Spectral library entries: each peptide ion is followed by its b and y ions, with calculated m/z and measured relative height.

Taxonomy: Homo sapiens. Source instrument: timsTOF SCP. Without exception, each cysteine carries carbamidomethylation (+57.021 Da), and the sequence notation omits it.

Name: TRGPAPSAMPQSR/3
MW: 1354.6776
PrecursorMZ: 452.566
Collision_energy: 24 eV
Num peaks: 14
244.135 381 y4(2+)
258.156 296 b2
290.664 223 b6(2+)
315.178 59 b3
334.180 526 b7(2+)
390.210 460 y3
483.267 348 b5
487.262 999 y4
618.303 131 y5
667.352 223 b7
689.340 270 y6
738.389 480 b8
776.372 335 y7
869.430 283 b9

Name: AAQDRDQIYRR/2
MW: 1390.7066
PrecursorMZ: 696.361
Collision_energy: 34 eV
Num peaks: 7
271.140 867 b3
542.268 617 b5
607.367 470 y4
657.295 764 b6
735.426 999 y5
850.453 720 y6
898.438 500 b8

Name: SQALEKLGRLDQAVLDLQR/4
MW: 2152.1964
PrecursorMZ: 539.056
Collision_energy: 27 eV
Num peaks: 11
287.135 193 b3
303.178 754 y2
400.219 79 b4
414.235 377 b8(2+)
416.262 762 y3
492.285 692 b9(2+)
531.289 666 y4
548.827 999 b10(2+)
606.341 780 b11(2+)
644.373 701 y5
705.889 430 b13(2+)

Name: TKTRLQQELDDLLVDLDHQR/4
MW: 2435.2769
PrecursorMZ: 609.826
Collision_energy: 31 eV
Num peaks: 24
244.153 872 b4(2+)
303.178 764 y2
334.677 627 y5(2+)
392.191 970 y6(2+)
440.236 823 y3
441.725 215 y7(2+)
493.275 793 b8(2+)
498.267 656 y8(2+)
549.817 627 b9(2+)
554.809 98 y9(2+)
555.263 500 y4
607.330 539 b10(2+)
612.323 744 y10(2+)
664.844 225 b11(2+)
668.347 666 y5
669.836 460 y11(2+)
721.386 999 b12(2+)
728.441 304 b6
777.928 235 b13(2+)
783.374 362 y6
827.462 539 b14(2+)
856.500 382 b7
882.443 304 y7
995.527 225 y8